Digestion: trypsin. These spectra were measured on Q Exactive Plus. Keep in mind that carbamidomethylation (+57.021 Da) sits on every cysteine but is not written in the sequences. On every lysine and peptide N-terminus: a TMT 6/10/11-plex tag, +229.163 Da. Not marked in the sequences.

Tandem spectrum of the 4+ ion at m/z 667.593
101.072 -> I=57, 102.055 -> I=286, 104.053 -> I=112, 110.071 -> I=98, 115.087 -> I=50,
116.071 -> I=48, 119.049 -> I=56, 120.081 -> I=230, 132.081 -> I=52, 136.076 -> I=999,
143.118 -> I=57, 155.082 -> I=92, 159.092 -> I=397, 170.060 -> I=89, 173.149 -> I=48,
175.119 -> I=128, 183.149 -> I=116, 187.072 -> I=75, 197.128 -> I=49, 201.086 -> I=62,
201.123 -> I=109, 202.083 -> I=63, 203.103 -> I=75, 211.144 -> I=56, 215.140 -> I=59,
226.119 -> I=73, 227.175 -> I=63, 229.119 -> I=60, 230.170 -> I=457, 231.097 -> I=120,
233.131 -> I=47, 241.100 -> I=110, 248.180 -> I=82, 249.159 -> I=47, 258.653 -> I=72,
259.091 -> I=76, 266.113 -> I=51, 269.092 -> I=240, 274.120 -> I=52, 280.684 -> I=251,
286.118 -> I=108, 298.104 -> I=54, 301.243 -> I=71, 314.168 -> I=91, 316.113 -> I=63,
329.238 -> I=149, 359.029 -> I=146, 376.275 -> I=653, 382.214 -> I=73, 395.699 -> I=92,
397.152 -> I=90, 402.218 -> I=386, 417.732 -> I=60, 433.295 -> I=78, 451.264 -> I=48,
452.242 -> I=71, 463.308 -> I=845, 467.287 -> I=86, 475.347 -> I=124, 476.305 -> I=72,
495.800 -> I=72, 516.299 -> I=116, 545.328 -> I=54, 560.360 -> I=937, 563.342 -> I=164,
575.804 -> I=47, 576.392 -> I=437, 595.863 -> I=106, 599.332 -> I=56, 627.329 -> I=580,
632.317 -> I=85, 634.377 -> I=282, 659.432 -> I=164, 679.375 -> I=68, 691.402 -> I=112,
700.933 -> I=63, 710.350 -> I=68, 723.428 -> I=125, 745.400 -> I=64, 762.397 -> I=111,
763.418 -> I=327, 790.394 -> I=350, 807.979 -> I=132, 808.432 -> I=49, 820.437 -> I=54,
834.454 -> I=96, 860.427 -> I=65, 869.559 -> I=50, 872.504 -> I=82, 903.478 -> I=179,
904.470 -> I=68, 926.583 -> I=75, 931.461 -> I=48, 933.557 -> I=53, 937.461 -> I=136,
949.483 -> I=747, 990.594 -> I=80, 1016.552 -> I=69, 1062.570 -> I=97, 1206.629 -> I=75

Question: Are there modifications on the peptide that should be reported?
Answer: None to report.

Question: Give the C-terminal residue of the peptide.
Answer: It is lysine (K).

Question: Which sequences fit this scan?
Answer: {"GDPQYLLDSNSWIEEMPSK": "99%"}

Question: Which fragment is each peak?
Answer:
376.275 → y1 +K
463.308 → y2 +S
560.360 → y3 +P
280.684 → y3++
691.402 → y4 +M
820.437 → y5 +E
949.483 → y6 +E
1062.570 → y7 +I
402.218 → b2 +GD
627.329 → b4 +PQ
790.394 → b5 +Y
903.478 → b6 +L
1016.552 → b7 +L
599.332 → a4
762.397 → a5
201.123 → internal LD-CO
202.083 → internal SN
226.119 → internal PQ
227.175 → internal LL
229.119 → internal LD
231.097 → internal EE-CO
259.091 → internal EE
274.120 → internal SW
101.072 → Q immonium
102.055 → E immonium
104.053 → M immonium
136.076 → Y immonium
159.092 → W immonium
230.170 → whole tag
Probably mixed in: VFSAEADLSGITEEGPLM[+15.9949]LSK [z=4] - b2 476.305, b3 563.342, y3 576.392, b4 634.377, y4 723.428, b5 763.418, b6 834.454